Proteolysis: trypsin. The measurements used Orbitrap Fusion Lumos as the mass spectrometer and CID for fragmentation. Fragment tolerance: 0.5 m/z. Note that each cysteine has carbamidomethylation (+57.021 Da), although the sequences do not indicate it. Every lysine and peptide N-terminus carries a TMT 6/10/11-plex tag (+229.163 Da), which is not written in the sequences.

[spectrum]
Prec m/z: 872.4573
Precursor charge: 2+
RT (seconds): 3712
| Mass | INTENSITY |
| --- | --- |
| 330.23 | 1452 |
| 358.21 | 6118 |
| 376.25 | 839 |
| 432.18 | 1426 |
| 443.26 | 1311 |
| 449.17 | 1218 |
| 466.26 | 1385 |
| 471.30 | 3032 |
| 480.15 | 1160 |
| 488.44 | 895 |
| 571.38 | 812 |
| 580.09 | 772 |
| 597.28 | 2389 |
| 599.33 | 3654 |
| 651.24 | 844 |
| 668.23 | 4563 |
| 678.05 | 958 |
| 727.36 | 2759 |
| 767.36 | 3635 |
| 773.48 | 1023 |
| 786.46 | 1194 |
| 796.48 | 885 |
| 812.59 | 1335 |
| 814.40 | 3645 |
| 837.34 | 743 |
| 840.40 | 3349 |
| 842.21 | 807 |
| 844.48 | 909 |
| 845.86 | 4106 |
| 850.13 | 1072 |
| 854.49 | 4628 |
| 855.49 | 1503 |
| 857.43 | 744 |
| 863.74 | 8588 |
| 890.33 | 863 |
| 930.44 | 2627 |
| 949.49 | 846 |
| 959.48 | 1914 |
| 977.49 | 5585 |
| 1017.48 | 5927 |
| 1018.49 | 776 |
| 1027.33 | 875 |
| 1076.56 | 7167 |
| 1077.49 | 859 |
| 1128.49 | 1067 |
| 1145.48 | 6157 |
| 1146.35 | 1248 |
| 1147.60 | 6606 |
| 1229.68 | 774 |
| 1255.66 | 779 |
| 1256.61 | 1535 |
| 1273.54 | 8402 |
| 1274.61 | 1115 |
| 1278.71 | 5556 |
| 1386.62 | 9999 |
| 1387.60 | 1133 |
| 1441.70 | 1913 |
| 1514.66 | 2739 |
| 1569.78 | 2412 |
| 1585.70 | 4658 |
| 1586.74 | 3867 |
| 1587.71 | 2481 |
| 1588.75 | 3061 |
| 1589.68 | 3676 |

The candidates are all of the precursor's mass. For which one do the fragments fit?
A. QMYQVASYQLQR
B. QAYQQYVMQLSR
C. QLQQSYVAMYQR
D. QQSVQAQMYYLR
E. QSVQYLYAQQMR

Candidate C.

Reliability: 0.99
Ion assignments:
466.26: y3
597.28: y4
668.23: y5
767.36: y6
930.44: y7
1017.48: y8
1145.48: y9
1273.54: y10
1386.62: y11
358.21: b1
471.30: b2
599.33: b3
727.36: b4
814.40: b5
977.49: b6
1076.56: b7
1147.60: b8
1278.71: b9
1441.70: b10
1569.78: b11
449.17: y3-NH3
580.09: y4-NH3
651.24: y5-NH3
1128.49: y9-NH3
1255.66: y10-H2O
1256.61: y10-NH3
796.48: b5-H2O
959.48: b6-H2O
330.23: a1
443.26: a2
571.38: a3
786.46: a5
949.49: a6
863.74: p-H2O++
1018.49: y8 isotope
1077.49: b7 isotope
1146.35: y9 isotope
1274.61: y10 isotope
1387.60: y11 isotope